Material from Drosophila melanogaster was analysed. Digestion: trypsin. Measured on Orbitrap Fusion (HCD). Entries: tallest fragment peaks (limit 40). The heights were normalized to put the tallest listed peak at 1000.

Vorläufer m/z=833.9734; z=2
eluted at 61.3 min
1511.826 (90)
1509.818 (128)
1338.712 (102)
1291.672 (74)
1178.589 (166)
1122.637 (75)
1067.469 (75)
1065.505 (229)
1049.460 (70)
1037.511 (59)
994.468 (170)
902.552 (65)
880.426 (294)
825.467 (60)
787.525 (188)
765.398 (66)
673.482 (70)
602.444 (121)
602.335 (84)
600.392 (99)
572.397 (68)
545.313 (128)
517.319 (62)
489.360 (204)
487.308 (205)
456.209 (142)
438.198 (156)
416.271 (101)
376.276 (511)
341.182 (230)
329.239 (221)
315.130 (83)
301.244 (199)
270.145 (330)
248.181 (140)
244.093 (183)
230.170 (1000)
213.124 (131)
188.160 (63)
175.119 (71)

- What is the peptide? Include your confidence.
  [TMT6plex]-VSEGYDNALIK[TMT6plex]
Est. probability: 99%

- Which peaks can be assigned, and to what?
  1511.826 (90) [unassigned]
1509.818 (128) [unassigned]
1338.712 (102) [y10]
1291.672 (74) [b10]
1178.589 (166) [b9]
1122.637 (75) [y8]
1067.469 (75) [unassigned]
1065.505 (229) [b8]
1049.460 (70) [unassigned]
1037.511 (59) [a8]
994.468 (170) [b7]
902.552 (65) [y6]
880.426 (294) [b6]
825.467 (60) [p-NH3++]
787.525 (188) [y5]
765.398 (66) [b5]
673.482 (70) [y4]
602.444 (121) [y3]
602.335 (84) [b4]
600.392 (99) [unassigned]
572.397 (68) [unassigned]
545.313 (128) [b3]
517.319 (62) [a3]
489.360 (204) [y2]
487.308 (205) [unassigned]
456.209 (142) [unassigned]
438.198 (156) [unassigned]
416.271 (101) [b2]
376.276 (511) [y1]
341.182 (230) [unassigned]
329.239 (221) [b1]
315.130 (83) [unassigned]
301.244 (199) [a1]
270.145 (330) [unassigned]
248.181 (140) [unassigned]
244.093 (183) [unassigned]
230.170 (1000) [cleaved tag]
213.124 (131) [unassigned]
188.160 (63) [unassigned]
175.119 (71) [unassigned]